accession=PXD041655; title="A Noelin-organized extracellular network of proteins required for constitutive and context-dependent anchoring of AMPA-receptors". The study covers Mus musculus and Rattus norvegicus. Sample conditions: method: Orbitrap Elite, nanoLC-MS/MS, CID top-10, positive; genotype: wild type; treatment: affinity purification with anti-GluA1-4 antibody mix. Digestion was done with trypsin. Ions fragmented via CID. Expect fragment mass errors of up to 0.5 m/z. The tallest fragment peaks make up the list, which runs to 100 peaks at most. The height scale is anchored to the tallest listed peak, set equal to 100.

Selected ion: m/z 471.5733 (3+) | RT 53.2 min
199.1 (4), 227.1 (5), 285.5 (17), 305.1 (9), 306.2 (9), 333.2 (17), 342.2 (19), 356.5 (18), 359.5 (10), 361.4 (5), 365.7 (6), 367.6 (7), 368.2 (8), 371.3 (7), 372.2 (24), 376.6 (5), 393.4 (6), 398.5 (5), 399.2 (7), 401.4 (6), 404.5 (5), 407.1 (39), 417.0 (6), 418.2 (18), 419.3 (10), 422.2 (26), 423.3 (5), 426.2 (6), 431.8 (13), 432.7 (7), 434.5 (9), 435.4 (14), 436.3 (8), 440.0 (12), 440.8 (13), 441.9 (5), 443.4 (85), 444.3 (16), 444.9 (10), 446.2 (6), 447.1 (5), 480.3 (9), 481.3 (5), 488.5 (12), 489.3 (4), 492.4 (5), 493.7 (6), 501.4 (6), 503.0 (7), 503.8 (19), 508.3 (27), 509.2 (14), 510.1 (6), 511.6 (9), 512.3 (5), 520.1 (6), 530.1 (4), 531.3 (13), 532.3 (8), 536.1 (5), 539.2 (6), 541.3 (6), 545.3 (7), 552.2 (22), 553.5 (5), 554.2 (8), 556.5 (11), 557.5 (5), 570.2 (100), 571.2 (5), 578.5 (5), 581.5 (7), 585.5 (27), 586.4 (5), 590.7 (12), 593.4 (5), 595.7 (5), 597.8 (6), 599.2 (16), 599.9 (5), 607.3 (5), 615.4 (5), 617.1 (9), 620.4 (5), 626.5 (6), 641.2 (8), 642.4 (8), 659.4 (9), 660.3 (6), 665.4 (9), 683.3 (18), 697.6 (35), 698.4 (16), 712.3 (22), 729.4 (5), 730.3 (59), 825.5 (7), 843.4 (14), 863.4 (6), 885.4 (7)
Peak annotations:
407.1,y3 +TMR
570.2,y4 +Y
683.3,y5 +L
342.2,y5^2+
617.1,b6
730.3,b7 +L
843.4,b8 +L
422.2,b8^2+
503.8,b9^2+ +Y
552.2,y4-18
712.3,b7-18
571.2,y4 13C
Candidates: {"ITEDGTLLYTMR": 0.99}
Monoisotopic mass: 1411.7017 Da; Intensity explained: 29%; Backbone bonds with an ion: 4 of 11; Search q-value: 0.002; Protein match: Gamma-aminobutyric acid receptor subunit alpha-1 (Gabra1, P62812); Position in protein: 147-158; Order not shown by the fragments: I1-T6, T10-R12